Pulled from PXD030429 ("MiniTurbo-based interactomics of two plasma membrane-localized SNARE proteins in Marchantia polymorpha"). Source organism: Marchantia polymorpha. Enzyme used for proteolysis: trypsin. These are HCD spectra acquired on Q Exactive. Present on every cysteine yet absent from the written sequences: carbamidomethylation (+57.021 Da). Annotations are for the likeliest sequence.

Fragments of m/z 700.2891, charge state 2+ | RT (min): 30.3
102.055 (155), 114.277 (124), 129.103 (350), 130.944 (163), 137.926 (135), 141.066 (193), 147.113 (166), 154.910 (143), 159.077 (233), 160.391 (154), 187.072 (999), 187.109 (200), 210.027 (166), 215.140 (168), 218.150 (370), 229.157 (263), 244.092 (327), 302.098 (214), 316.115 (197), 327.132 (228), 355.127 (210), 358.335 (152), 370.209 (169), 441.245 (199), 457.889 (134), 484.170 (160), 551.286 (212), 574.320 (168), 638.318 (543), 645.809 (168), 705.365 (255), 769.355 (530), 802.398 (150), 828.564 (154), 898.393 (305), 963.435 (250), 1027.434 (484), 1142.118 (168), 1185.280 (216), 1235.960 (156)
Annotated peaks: 147.11: y1 | 218.15: y2 | 551.29: y5 | 638.32: y6 | 769.36: y7 | 898.39: y8 | 1027.43: y9 | 187.07: b2 | 244.09: b3 | 129.10: y1-H2O | 574.32: y6-CH4SO | 355.13: b4-H2O | 484.17: b5-H2O | 159.08: a2 | 302.10: internal-DGE | 316.12: internal-GEE | 102.06: imm E
Best match: ADGEEEMSSM[+15.9949]VAK
Confidence: 99%
Modified residues: oxidation on M10; Formula: C54H90N14O25S2; Theoretical neutral mass: 1398.5643 Da; Measured neutral mass: 1398.564 Da; Stretches of unproven order: A1-D2, S9-V11